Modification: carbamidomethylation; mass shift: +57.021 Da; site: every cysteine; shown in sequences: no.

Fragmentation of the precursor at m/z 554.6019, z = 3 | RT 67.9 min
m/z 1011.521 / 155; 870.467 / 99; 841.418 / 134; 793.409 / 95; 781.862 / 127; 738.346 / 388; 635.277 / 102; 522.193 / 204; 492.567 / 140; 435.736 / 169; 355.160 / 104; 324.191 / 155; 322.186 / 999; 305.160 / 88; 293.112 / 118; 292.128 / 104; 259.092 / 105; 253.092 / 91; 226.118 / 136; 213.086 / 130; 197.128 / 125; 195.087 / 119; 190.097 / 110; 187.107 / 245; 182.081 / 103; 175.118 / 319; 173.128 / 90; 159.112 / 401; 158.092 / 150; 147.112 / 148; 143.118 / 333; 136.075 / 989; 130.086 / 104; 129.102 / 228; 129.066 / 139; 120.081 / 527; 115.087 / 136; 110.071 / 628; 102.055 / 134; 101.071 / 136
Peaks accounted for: 175.118 [y1]; 322.186 [y2]; 841.418 [y6]; 1011.521 [y8]; 738.346 [y12^2]; 492.567 [y12^3]; 781.862 [y13^2]; 187.107 [b2]; 158.092 [y1-NH3]; 305.160 [y2-NH3]; 159.112 [a2]; 195.087 [internal HG]; 213.086 [internal PD]; 253.092 [internal DH]; 292.128 [internal YQ]; 522.193 [internal PDDHG]; 635.277 [internal PDDHGI]; 101.071 [imm. Q]; 110.071 [imm. H]; 120.081 [imm. F]; 136.075 [imm. Y]
Possible identities:
* VSPDDHGIYQIDFR	very likely, 90%
Modified residues: none
Molecular formula: C74H108N20O24
Precursor mass error: -0.4 ppm
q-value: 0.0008
Protein match: non-specific serine/threonine protein kinase (bma-unc-22, A0A0K0JSP5)
Residues: 6670-6683
Order taken from the database: P3-H6, G7-I8, Y9-D12

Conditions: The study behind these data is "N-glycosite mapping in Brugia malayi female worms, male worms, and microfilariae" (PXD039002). The specimen is from Brugia malayi. The peptides result from digestion with trypsin. Measured on Q Exactive (HCD).